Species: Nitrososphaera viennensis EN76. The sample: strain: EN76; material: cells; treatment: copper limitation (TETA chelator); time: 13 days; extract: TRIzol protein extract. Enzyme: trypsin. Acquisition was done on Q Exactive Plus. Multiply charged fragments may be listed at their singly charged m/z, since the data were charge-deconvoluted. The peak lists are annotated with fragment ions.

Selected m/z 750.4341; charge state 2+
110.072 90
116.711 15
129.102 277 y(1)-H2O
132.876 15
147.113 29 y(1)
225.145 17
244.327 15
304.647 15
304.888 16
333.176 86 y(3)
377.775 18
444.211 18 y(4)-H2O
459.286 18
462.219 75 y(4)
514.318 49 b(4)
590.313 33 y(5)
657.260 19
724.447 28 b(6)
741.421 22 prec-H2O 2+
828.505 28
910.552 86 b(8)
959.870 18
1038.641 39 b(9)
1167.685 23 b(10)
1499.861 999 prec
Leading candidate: RIMLPISVKEGEK
Match probability: 99%
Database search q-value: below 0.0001
Protein match: Heat-shock protein Hsp21 (hsp21, A0A060HNM8)
Residues: 89-101
Measured neutral mass: 1498.854 Da